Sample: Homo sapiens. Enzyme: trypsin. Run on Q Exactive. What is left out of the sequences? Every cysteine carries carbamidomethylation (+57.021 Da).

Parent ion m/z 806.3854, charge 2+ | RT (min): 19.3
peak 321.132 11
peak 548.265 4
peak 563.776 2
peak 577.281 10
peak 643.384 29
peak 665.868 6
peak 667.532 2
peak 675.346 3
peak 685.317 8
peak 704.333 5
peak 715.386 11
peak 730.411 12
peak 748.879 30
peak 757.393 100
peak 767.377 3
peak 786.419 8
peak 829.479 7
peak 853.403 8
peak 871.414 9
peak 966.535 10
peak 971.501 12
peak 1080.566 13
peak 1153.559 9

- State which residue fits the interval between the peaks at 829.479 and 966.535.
  gap=137.056; residue=histidine (H); residue mass=137.059

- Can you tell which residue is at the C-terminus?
  Lysine (K)

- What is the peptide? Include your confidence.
  S[+79.9663]NHLNHVSPGQLTK
Estimated confidence: 99%

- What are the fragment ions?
  321.13 is b3-H3PO4; 548.27 is b5-H3PO4; 577.28 is b11-H3PO4²⁺; 643.38 is y6; 665.87 is y12²⁺; 685.32 is b6-H3PO4; 730.41 is y7; 757.39 is prec-H3PO4²⁺; 829.48 is y8; 871.41 is b8-H3PO4; 966.54 is y9; 1080.57 is y10; 1153.56 is b11-H3PO4

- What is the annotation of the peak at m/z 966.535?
  Peak at m/z 966.535, assigned y9: the last 9 residues (HVSPGQLTK), charge 1+.

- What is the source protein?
  Cyclin-Y-like protein 1 (CCNYL1, Q8N7R7), residues 105 to 118.